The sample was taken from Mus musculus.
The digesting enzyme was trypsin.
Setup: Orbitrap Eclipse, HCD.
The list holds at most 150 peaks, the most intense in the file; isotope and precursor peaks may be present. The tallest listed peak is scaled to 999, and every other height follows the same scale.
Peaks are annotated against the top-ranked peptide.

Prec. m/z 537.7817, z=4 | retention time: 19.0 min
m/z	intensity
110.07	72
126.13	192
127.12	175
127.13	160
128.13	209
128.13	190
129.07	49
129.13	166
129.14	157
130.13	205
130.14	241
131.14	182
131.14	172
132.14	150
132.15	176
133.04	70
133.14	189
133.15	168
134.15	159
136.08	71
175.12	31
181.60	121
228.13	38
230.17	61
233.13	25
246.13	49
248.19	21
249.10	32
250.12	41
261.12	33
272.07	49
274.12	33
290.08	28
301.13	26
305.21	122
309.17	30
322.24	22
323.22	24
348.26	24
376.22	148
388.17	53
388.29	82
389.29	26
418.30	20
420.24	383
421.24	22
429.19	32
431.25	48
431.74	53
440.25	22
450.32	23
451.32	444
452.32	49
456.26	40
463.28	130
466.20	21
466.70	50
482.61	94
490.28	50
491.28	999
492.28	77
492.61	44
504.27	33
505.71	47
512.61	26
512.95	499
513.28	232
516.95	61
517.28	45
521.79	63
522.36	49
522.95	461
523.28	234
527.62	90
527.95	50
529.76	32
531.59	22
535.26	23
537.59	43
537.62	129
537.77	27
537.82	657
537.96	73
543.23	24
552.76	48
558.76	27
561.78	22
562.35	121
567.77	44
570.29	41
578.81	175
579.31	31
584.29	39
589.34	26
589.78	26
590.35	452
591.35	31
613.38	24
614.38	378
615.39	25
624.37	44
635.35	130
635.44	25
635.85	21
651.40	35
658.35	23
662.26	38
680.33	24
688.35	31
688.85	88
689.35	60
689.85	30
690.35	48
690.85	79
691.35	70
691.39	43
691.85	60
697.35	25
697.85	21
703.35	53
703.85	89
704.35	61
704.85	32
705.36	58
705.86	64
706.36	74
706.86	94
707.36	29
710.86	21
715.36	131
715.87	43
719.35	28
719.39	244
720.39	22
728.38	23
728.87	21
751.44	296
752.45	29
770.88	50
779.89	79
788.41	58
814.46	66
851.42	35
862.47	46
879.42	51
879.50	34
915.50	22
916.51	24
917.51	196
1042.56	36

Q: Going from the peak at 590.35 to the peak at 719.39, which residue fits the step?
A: The interval measures 129.04 and matches glutamate (E), residue mass 129.04.

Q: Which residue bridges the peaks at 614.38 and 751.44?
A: Spacing 137.06 -> histidine (H), residue mass 137.06.

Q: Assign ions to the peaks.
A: 110.07 = imm. H, 126.13 = tag reporter, 127.12 = tag reporter, 127.13 = tag reporter, 128.13 = tag reporter, 128.13 = tag reporter, 129.13 = tag reporter, 129.14 = tag reporter, 130.13 = tag reporter, 130.14 = tag reporter, 131.14 = tag reporter, 131.14 = tag reporter, 132.14 = tag reporter, 132.15 = tag reporter, 133.04 = imm. C(cam), 133.14 = tag reporter, 133.15 = tag reporter, 134.15 = tag reporter, 136.08 = imm. Y, 228.13 = int(LN), 246.13 = int(C[+57.0215]L-CO), 272.07 = int(EC[+57.0215]-H2O), 274.12 = int(C[+57.0215]L), 290.08 = int(EC[+57.0215]), 301.13 = int(HY), 305.21 = whole tag, 376.22 = y3++, 388.17 = int(C[+57.0215]LN), 420.24 = b1+, 421.24 = b1+ 13C, 429.19 = int(YQH), 431.74 = y4-NH3++, 440.25 = y4++, 451.32 = y1+, 452.32 = y1+ 13C, 463.28 = a2+, 491.28 = b2+, 492.28 = b2+ 13C, 521.79 = y5++, 543.23 = int(NYQH), 562.35 = a3+, 570.29 = y6-NH3++, 578.81 = y6++, 579.31 = y6++ 13C, 590.35 = b3+, 591.35 = b3+ 13C, 614.38 = y2+, 615.39 = y2+ 13C, 635.35 = y7++, 635.85 = y7++ 13C, 691.39 = a4+, 706.86 = y8-NH3++, 707.36 = y8-NH3++ 13C, 715.36 = y8++, 715.87 = y8++ 13C, 719.39 = b4+, 720.39 = b4+ 13C, 751.44 = y3+, 752.45 = y3+ 13C, 770.88 = y9-H2O++, 779.89 = y9++, 851.42 = a5+, 862.47 = y4-NH3+, 879.42 = b5+, 879.50 = y4+, 1042.56 = y5+

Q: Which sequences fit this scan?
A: [+304.2071]-DAVEC[+57.0215]LNYQHYK[+304.2071]
How sure: very high, 99%
Other possibilities: nothing close

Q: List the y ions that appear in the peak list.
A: y1, y2, y3, y4, y5, y6, y7, y8 and y9.

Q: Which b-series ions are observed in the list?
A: b1, b2, b3, b4 and b5.